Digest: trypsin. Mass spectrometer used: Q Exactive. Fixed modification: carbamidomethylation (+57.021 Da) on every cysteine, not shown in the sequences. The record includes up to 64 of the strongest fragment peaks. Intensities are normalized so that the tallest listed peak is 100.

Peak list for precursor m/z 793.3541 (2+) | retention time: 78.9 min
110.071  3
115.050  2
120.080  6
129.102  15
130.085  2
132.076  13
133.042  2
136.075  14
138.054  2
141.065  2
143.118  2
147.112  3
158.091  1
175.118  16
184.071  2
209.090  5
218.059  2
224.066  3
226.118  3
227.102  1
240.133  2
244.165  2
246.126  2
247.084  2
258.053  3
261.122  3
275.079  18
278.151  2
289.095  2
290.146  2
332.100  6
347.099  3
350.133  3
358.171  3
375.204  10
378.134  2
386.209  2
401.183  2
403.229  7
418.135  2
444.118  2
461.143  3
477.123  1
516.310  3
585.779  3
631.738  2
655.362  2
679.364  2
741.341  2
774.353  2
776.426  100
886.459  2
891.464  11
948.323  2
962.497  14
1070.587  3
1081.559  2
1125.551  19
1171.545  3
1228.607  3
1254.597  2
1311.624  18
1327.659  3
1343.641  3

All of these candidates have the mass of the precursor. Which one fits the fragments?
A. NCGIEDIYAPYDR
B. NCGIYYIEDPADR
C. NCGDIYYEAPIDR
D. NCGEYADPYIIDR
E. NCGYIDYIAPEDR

D fits best.

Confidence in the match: confident
Fragment assignments: 133.042 immonium C(cam); 136.075 immonium Y; 158.091 y1-NH3; 175.118 y1; 218.059 int(CG); 247.084 a2; 258.053 b2-NH3; 261.122 int(PY); 275.079 b2; 290.146 y2; 332.100 b3; 347.099 int(CGE); 350.133 int(GEY); 403.229 y3; 444.118 b4-NH3; 461.143 b4; 516.310 y4; 679.364 y5; 776.426 y6; 891.464 y7; 962.497 y8; 1125.551 y9; 1254.597 y10; 1311.624 y11